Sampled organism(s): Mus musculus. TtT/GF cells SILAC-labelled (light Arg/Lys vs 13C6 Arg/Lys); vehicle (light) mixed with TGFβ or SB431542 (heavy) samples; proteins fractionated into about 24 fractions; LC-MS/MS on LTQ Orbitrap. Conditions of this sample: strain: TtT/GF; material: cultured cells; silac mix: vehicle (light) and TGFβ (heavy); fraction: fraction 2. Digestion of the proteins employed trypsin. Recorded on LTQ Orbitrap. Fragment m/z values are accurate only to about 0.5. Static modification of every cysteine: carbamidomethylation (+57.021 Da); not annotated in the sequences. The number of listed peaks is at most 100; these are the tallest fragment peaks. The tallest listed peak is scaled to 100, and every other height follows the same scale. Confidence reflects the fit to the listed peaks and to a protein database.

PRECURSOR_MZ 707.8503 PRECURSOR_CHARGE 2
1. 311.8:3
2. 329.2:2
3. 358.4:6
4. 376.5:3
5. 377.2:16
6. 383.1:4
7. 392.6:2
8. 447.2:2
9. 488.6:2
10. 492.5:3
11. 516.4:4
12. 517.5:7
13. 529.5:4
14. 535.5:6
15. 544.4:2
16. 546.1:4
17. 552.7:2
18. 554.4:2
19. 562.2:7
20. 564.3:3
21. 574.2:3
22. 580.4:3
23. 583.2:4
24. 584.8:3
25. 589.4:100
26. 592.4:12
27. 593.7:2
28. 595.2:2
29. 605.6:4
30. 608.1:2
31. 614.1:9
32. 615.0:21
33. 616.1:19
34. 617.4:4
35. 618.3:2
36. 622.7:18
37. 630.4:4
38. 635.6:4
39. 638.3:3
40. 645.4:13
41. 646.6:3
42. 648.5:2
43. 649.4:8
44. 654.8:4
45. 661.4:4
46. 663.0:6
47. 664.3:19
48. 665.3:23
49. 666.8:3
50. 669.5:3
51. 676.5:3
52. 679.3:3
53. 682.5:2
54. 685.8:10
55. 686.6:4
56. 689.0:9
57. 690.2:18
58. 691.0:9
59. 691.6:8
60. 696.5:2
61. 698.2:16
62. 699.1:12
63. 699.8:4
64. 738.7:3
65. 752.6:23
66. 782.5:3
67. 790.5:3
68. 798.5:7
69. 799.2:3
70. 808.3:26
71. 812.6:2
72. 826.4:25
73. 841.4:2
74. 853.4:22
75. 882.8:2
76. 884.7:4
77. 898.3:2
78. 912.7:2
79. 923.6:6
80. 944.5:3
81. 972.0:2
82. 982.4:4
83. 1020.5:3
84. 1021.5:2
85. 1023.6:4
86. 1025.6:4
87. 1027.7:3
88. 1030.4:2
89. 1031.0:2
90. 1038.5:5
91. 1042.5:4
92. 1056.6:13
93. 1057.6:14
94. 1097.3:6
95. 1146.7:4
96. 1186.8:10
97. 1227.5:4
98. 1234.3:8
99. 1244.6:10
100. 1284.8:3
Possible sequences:
1. AVFDETYPDPVR(+6) (99%)
Calculated mass: 1413.6872 Da; Share of listed intensity explained: 35%; Bonds covered: 5 of 11; Protein match: Alanine--tRNA ligase, cytoplasmic (Aars1, Q8BGQ7); Observed mass: 1413.686 Da; Order taken from the database: A1-V2, F3-E5, P8-D9, P10-R12
Peak annotations: 377.2 (y(3)), 562.2 (b(5)), 589.4 (y(5)), 622.7 (y(10)^2), 752.6 (y(6)), 808.3 (b(7)-H2O), 826.4 (b(7)), 853.4 (y(7)), 1020.5 (b(9)-H2O), 1038.5 (b(9)), 1244.6 (y(10))